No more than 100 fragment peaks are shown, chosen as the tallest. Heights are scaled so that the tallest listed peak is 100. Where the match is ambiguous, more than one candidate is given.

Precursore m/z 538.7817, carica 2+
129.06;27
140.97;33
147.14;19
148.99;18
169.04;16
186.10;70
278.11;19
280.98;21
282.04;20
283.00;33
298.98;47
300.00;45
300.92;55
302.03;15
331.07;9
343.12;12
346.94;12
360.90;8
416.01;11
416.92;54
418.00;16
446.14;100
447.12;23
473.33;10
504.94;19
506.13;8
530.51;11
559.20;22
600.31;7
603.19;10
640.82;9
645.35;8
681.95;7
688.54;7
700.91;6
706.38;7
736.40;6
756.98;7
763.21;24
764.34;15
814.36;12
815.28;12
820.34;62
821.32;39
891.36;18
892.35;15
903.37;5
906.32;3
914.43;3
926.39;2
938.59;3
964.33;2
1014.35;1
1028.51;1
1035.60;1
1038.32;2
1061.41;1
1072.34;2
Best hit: GGAAGGFLPAMK (near certain)
Molecular formula: C48H77N13O13S
Monoisotopic mass: 1075.5485 Da
Matched intensity: 45%
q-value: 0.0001
Order not shown by the fragments: G1-A3, P9-A10
Explained peaks:
129.06: y(1)-H2O
147.14: y(1)
186.10: b(3)
278.11: y(2)
331.07: y(3)-H2O
343.12: a(6)
446.14: y(4)
447.12: y(4) iso1
559.20: y(5)
603.19: a(8)
706.38: y(6)
763.21: y(7)
764.34: y(7) iso1
820.34: y(8)
821.32: y(8) iso1
891.36: y(9)

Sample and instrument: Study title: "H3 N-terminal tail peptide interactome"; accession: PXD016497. The origin of the sample is Xenopus laevis. Sample details: material: egg extract; extract: biotinylated H3.3 N-terminal tail peptide pull-down, streptavidin beads. The peptides come from proteins digested with trypsin. Tandem mass spectra were obtained on Orbitrap Fusion by means of HCD fragmentation. Fragments were measured at unit resolution, so match them within 0.5 m/z.